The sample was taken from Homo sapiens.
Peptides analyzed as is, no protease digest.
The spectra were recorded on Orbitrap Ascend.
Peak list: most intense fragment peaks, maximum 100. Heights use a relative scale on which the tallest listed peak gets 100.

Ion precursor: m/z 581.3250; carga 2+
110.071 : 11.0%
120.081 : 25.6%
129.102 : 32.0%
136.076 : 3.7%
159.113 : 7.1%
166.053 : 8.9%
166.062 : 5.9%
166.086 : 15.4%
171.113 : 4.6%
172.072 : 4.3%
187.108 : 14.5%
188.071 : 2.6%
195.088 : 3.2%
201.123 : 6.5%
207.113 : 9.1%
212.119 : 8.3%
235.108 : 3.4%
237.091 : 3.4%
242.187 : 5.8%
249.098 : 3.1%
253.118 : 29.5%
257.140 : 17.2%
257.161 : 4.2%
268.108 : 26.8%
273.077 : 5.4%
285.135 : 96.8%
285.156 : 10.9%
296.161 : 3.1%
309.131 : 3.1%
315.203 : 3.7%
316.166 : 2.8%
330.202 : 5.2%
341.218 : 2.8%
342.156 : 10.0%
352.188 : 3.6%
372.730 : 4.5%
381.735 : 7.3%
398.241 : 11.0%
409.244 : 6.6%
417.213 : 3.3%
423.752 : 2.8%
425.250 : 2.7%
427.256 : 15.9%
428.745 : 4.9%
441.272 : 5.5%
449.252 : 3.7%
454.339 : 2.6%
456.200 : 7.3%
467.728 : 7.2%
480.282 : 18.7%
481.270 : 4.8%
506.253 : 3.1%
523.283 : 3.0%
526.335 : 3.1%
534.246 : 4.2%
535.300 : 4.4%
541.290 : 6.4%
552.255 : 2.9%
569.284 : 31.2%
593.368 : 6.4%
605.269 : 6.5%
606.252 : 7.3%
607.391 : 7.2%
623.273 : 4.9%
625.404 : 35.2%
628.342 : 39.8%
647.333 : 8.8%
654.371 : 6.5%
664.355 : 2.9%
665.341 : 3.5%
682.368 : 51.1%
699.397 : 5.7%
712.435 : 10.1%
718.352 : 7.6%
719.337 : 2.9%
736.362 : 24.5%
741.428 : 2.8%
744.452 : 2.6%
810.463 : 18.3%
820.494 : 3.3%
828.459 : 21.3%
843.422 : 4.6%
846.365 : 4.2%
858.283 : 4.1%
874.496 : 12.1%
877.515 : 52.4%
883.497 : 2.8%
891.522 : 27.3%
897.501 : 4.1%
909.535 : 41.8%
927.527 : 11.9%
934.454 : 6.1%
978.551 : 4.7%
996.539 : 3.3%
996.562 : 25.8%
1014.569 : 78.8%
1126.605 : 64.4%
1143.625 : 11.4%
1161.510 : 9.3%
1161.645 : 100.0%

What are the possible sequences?
FHGNIIKVSF (almost certain)

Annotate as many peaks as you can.
Imm-H (110.07); Imm-F (120.08); VS-CO internal (159.11); y1 (166.09); GN internal (172.07); VS internal (187.11); HG internal (195.09); y2-H2O (235.11); IK internal (242.19); y2 (253.12); a2 (257.14); b2 (285.14); GNI internal (285.16); HGN internal (309.13); KVS internal (315.20); NII internal (341.22); b3 (342.16); y3 (352.19); GNII internal (398.24); IIKV internal (454.34); b4 (456.20); y4 (480.28); a5 (541.29); b5-NH3 (552.26); b5 (569.28); y5 (593.37); a6 (654.37); b6-H2O (664.36); b6-NH3 (665.34); b6 (682.37); b7 (810.46); y7 (820.49); y8 (877.52); b8-H2O (891.52); b8 (909.54); b9-H2O (978.55); b9 (996.56); y9 (1014.57); precursor (1161.65)

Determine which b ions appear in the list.
b2, b3, b4, b5, b6, b7, b8 and b9.

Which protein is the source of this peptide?
TATA-binding protein-associated factor 2N (TAF15, Q92804), residues 308 to 317.